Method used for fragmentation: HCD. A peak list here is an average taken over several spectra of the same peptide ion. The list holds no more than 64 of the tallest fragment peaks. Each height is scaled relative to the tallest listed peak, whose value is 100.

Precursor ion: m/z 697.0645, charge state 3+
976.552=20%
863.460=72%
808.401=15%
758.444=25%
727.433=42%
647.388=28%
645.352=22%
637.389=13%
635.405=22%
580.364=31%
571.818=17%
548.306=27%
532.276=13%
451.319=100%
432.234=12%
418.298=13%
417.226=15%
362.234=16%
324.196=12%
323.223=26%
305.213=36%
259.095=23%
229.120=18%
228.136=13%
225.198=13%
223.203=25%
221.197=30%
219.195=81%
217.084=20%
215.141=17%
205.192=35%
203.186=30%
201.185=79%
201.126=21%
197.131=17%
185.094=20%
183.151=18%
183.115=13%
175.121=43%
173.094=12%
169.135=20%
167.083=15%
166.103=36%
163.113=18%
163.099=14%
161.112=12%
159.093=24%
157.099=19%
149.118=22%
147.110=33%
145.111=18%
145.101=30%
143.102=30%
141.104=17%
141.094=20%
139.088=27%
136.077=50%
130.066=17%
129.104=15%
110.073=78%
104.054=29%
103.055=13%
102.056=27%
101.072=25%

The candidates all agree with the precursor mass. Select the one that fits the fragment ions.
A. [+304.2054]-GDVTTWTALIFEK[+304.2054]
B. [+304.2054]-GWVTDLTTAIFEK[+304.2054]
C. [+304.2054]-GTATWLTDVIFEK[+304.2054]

B
A count of matched b and y ions gives 4 for A, 8 for B and 4 for C.

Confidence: almost certain
Peak assignments: E immonium (102.056) | W immonium (159.093) | whole tag (305.213) | b1 (362.234) | y1 (451.319) | b2 (548.306) | y2 (580.364) | b3 (647.388) | y3 (727.433) | b5 (863.460) | b6 (976.552)